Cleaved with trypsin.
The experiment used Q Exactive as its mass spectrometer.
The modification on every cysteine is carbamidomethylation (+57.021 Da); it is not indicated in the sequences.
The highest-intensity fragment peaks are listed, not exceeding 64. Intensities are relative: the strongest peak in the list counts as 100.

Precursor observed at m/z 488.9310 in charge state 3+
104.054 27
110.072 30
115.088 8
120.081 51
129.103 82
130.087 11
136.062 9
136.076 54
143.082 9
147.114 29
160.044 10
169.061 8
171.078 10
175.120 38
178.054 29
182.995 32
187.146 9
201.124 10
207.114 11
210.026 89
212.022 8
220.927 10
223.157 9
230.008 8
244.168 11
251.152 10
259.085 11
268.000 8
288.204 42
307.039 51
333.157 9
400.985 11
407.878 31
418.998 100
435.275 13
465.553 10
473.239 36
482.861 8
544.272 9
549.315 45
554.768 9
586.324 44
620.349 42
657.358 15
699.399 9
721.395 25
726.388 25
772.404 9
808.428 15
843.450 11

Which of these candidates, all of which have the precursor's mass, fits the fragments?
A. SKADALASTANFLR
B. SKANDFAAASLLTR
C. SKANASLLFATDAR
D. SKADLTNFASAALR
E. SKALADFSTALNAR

A: SKADALASTANFLR. A count of matched b and y ions gives 10 for A, 1 for B, 1 for C, 2 for D and 2 for E.

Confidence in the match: very strong, 99%
Assigned peaks: 120.081 imm. F, 175.120 y1, 288.204 y2, 333.157 internal ANF, 435.275 y3, 473.239 b5, 549.315 y4, 586.324 b6, 620.349 y5, 657.358 b7, 721.395 y6, 726.388 b8-H2O, 808.428 y7